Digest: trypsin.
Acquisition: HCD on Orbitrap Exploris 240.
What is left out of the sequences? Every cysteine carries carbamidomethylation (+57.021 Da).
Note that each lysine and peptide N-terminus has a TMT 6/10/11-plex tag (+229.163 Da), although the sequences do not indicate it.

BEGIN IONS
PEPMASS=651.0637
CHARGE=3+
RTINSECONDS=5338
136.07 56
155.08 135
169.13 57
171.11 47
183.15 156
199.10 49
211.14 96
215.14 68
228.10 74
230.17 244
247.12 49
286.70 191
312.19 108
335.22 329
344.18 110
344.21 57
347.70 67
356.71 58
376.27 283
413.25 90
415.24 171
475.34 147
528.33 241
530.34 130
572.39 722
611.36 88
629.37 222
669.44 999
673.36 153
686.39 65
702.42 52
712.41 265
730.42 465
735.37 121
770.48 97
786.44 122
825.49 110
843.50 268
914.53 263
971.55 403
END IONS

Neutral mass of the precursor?
M = (m/z − 1.00728) × 3 = 1950.169 Da.

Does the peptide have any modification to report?
No modifications to list.

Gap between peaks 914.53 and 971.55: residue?
The two peaks differ by 57.02; this matches glycine (G), residue mass 57.02.

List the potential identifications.
NALTTLAGPLTPPVK (99%)

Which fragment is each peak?
- 669.44: y4
- 572.39: y3
- 730.42: b5
- 971.55: b8
- 335.22: y4++
- 376.27: y1
- 843.50: b6
- 712.41: b5-H2O
- 914.53: b7
- 230.17: cleaved tag
- 528.33: b3
- 629.37: b4
- 286.70: y3++
- 415.24: b2
- 183.15: int PL-CO
- 475.34: y2
- 155.08: int GP
- 825.49: b6-H2O
- 312.19: int PLT
- 770.48: y5
- 211.14: int PL
- 611.36: b4-H2O
- 215.14: int LT
- 344.21: b1
- 702.42: a5
- 199.10: int TP
- 171.11: int TP-CO

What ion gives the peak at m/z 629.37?
The peak at m/z 629.37 is b4: the first 4 residues (NALT), charge 1+.